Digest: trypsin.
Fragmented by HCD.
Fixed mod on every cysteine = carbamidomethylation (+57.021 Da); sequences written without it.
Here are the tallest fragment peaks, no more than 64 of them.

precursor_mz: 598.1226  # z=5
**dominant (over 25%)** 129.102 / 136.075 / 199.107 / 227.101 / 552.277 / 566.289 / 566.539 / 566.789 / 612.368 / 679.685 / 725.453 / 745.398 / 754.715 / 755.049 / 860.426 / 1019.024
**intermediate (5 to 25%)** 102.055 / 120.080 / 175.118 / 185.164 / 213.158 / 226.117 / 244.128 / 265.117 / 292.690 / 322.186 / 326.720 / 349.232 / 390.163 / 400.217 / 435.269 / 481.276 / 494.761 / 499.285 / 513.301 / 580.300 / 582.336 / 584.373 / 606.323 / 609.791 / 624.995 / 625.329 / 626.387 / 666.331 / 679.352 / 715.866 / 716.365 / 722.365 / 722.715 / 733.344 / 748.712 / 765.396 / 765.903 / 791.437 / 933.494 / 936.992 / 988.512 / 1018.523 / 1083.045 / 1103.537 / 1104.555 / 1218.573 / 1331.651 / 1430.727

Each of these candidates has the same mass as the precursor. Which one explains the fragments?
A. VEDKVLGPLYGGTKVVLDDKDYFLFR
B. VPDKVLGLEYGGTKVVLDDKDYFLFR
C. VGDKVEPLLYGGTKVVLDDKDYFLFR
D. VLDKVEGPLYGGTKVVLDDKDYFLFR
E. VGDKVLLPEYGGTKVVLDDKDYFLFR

Option E.

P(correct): 0.99
Fragment matches: y1 (175.118); y2 (322.186); y3 (435.269); y4 (582.336); y5 (745.398); y6 (860.426); y7 (988.512); y7 2+ (494.761); y8 (1103.537); y8 2+ (552.277); y9 (1218.573); y9 2+ (609.791); y10 (1331.651); y10 2+ (666.331); y11 (1430.727); y11 2+ (715.866); y12 2+ (765.396); y16 2+ (936.992); y16 3+ (624.995); y17 2+ (1018.523); y17 3+ (679.352); y18 2+ (1083.045); y18 3+ (722.365); y19 3+ (754.715); b4 (400.217); b5 (499.285); b6 (612.368); b7 (725.453); b5-H2O (481.276); a2 (129.102); a3 (244.128); a6 (584.373); internal VL-CO (185.164); internal PE-CO (199.107); internal VL (213.158); internal PE (227.101); internal PEY (390.163); Imm-E (102.055); Imm-F (120.080); Imm-Y (136.075); y16 3+ isotope (625.329); y17 3+ isotope (679.685); y11 2+ isotope (716.365); y19 3+ isotope (755.049); y12 2+ isotope (765.903); y17 2+ isotope (1019.024)